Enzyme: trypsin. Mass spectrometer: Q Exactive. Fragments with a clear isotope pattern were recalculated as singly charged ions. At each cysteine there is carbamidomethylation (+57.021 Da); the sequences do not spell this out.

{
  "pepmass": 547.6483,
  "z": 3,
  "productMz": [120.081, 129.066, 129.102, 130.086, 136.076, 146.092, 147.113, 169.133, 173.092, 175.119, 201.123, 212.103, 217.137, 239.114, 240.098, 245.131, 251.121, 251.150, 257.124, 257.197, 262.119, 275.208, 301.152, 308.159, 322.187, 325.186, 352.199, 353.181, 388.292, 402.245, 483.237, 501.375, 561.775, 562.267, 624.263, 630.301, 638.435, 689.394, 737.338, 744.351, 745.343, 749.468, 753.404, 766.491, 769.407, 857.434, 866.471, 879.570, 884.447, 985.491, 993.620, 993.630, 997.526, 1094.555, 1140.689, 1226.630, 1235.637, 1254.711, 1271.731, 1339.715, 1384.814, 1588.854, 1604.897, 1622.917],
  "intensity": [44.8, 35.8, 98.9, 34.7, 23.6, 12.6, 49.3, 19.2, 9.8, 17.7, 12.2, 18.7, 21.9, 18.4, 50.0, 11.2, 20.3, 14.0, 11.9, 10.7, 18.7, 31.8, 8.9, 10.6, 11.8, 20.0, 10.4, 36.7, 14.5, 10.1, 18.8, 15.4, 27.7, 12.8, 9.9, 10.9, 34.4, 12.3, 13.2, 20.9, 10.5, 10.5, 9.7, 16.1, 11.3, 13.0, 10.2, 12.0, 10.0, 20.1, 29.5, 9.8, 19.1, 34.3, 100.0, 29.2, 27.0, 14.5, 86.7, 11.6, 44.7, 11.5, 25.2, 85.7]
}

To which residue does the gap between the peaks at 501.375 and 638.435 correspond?
For a gap of 137.060, the match is histidine (H), with residue mass 137.059.

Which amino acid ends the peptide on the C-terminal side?
Lysine [K].

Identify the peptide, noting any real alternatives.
{"QQIMFNLQHLIKK": "confident, 99%"}

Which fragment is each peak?
- 120.081: imm F
- 129.102: y1-H2O
- 130.086: y1-NH3
- 147.113: y1
- 217.137: IM-CO internal
- 239.114: b2-H2O
- 240.098: b2-NH3
- 245.131: IM internal
- 251.150: HL internal
- 257.124: b2
- 257.197: y2-H2O
- 262.119: FN internal
- 275.208: y2
- 352.199: b3-H2O
- 353.181: b3-NH3
- 388.292: y3
- 483.237: b4-H2O
- 501.375: y4
- 561.775: b9-H2O++
- 562.267: b9-NH3++
- 630.301: b5-H2O
- 638.435: y5
- 744.351: b6-H2O
- 749.468: y6-NH3
- 766.491: y6
- 857.434: b7-H2O
- 879.570: y7
- 985.491: b8-H2O
- 993.620: y8
- 1140.689: y9
- 1235.637: b10-H2O
- 1254.711: y10-NH3
- 1271.731: y10
- 1384.814: y11

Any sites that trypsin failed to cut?
1, namely after K12.

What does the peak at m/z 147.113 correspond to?
At m/z 147.113: y1, corresponding to the last residue (K), charge 1+.

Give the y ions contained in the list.
y1, y2, y3, y4, y5, y6, y7, y8, y9, y10 and y11.